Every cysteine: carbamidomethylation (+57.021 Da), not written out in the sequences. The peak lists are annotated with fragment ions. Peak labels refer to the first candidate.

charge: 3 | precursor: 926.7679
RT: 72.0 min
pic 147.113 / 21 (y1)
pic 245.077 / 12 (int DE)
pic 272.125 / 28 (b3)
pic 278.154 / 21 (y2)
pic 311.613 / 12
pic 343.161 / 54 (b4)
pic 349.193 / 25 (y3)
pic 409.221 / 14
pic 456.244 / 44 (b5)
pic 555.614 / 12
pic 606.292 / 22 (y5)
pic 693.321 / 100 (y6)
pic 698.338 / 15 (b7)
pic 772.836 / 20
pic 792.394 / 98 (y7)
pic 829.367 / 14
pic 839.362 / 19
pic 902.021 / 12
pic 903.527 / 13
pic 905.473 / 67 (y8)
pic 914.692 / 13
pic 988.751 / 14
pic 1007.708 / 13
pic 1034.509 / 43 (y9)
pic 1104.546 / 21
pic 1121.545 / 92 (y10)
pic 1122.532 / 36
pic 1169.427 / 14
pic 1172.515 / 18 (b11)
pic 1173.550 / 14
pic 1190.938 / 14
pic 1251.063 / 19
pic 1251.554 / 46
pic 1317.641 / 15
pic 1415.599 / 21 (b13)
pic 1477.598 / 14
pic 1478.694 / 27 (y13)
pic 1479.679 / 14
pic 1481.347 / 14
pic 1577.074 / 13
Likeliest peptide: GDVALNQSSNWQDELSELVSEQAMK
P(correct): 99%
Other possibilities: -
PTMs: none
Elemental formula: C116H184N32O45S
From protein: Pre-mRNA-splicing factor sap145 (sap145, Q9UUI3)
Protein's organism: Schizosaccharomyces pombe
Neutral mass: 2777.282 Da
Order taken from the database: G1-V3, N6-Q7, S8-W11, E14-L15, E21-Q22

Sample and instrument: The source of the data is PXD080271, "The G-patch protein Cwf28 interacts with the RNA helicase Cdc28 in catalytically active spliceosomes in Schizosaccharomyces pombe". Species sampled: Schizosaccharomyces pombe. The study asks which proteins associate with the essential fission yeast G-patch protein Cwf28, to place it within the spliceosome. Native Cwf28-containing complexes were isolated by tandem affinity purification from a TAP-tagged strain and identified by LC-MS/MS. Two biological replicates were each measured in technical duplicate, with no control pulldown. Recorded for this sample: strain: h- cwf28-TAP::KanMX4; genotype: Cwf28 C-terminally TAP-tagged; material: tandem affinity purification eluate from cells; treatment: bait: Cwf28-TAP; medium: YE + 5S, 32 °C; extract: tandem affinity purification, tryptic digest. Digestion of the proteins employed trypsin. The peptide ions were fragmented by HCD; the mass spectrometer was LTQ Orbitrap Elite.